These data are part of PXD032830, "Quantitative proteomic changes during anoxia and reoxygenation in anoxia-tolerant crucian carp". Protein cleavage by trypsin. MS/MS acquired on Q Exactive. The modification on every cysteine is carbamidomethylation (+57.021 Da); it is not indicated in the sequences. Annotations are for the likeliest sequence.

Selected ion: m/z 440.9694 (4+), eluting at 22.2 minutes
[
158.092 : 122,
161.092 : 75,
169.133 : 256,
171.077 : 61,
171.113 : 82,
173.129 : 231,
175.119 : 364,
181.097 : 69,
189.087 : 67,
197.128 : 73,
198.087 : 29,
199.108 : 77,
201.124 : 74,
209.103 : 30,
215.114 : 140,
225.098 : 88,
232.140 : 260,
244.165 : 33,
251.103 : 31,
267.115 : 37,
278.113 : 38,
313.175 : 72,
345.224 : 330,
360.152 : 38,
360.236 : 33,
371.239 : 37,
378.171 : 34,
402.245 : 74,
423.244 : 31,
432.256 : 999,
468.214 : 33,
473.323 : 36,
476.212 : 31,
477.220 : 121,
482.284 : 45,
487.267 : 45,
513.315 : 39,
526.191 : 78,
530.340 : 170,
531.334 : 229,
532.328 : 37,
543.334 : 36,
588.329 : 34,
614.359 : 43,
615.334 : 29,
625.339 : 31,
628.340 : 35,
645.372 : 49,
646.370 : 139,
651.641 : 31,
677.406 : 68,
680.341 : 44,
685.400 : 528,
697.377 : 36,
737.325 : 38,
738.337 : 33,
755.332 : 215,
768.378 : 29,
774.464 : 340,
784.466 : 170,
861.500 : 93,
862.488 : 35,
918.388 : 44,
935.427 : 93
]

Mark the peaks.
158.092: y1-NH3, 171.113: internal IG, 173.129: internal SI-CO, 175.119: y1, 181.097: internal PT-H2O, 199.108: internal PT, 201.124: internal SI, 215.114: y2-NH3, 225.098: internal SH, 232.140: y2, 278.113: internal YN, 345.224: y3, 378.171: b7²⁺, 432.256: y4, 468.214: b9-H2O²⁺, 476.212: internal PTYN, 477.220: b9²⁺, 513.315: y5-H2O, 628.340: y6-NH3, 645.372: y6, 737.325: b7-H2O, 755.332: b7, 935.427: b9-H2O

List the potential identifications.
TKSHN(deam)GEPTYNVSIGR 85%; or anything else 15%

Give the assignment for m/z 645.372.
The signal at m/z 645.372 is annotated y6: the last 6 residues (NVSIGR), charge 1+.

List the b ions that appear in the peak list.
b7 and b9.

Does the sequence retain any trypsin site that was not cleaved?
missed=1; after K2.

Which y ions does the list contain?
y1, y2, y3, y4 and y6.